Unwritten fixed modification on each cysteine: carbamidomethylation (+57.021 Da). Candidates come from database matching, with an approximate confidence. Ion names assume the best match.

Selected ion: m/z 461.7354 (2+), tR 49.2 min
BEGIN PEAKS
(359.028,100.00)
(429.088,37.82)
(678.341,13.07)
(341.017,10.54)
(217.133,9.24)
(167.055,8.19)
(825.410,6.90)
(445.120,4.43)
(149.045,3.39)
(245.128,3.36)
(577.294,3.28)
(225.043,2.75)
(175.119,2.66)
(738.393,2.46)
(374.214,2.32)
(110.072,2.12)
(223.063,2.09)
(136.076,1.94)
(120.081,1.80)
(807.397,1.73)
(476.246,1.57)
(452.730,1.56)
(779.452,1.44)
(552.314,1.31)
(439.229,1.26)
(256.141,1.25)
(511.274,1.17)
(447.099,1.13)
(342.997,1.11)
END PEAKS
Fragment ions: y6 = 678.341; a2 = 217.133; y7 = 825.410; b2 = 245.128; y5 = 577.294; y1 = 175.119; immonium F = 120.081; y7-H2O = 807.397; y4 = 476.246; parent-H2O 2+ = 452.730
Plausible peptides: {"PFTTTAER": "firm, 99%"}
Modified residues: none
Elemental formula: C40H63N11O14
Theoretical neutral mass: 921.4556 Da
Precursor error: +0.7 ppm
Share of listed intensity explained: 19%
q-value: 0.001
Precursor neutral mass: 921.456 Da
Termini: one end was not made by the enzyme
Residues whose order the peaks leave open: T5-E7

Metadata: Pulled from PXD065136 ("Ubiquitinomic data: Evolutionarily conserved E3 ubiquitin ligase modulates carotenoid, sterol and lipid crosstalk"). Species of origin: Phaffia rhodozyma. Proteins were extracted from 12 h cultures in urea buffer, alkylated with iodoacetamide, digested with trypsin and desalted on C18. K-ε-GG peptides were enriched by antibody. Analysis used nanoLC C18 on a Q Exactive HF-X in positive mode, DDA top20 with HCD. Protein cleavage by trypsin. Instrument: Q Exactive HF-X, HCD.